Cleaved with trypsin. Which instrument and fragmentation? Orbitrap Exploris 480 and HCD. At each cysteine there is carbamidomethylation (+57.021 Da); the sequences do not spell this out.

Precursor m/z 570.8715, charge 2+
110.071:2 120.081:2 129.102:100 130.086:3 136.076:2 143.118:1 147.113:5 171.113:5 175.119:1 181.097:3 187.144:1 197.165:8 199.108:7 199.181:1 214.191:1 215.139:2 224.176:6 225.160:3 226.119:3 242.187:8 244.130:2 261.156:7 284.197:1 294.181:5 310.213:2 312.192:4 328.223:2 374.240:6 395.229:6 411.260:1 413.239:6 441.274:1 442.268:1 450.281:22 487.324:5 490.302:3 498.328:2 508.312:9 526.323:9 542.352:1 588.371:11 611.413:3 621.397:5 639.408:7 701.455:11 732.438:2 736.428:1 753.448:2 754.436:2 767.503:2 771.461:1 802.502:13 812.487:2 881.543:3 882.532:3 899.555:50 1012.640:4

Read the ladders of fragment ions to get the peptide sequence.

Precursor: m/z 570.8715; charge: 2+; neutral mass: 1139.728 Da.

For the y series, read from the C-terminus and start from water plus a proton (19.018):
y1 147.113: +128.095 = K
y2 261.156: +114.043 = N
y3 374.240: +113.084 = L/I
y4 487.324: +113.084 = L/I
y5 588.371: +101.047 = T
y6 701.455: +113.084 = L/I
y7 802.502: +101.047 = T
y8 899.555: +97.053 = P
y9 1012.640: +113.085 = L/I
MH+ minus the last y ion: 128.10 = K

The b-ion series, read from the N-terminus, with a start of 1.007 (one proton):
b2 242.187: +241.180 = a mass that would fit K + L/I
b ion 767.503: +525.316 = residues not identified by this step
From the final b ion to the whole peptide (MH+ minus water): 355.22 = residues not identified by this step

The match is the peptide KLPTITLLNK. Its calculated mass is 1139.728 Da. The ladders do not distinguish L from I.

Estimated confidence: secure
What each peak is: {"147.113": "y1", "261.156": "y2", "374.240": "y3", "487.324": "y4", "588.371": "y5", "701.455": "y6", "802.502": "y7", "899.555": "y8", "450.281": "y8^2", "1012.640": "y9", "242.187": "b2", "767.503": "b7", "129.102": "y1-H2O", "130.086": "y1-NH3", "244.130": "y2-NH3", "881.543": "y8-H2O", "882.532": "y8-NH3", "441.274": "y8-H2O^2", "224.176": "b2-H2O", "225.160": "b2-NH3", "214.191": "a2", "171.113": "int. PT-CO", "181.097": "int. PT-H2O", "187.144": "int. TI-CO", "199.108": "int. PT", "215.139": "int. TI", "294.181": "int. LPT-H2O", "310.213": "int. ITL-H2O", "312.192": "int. LPT", "328.223": "int. ITL", "413.239": "int. PTIT", "442.268": "int. TLLN", "526.323": "int. PTITL", "639.408": "int. PTITLL"}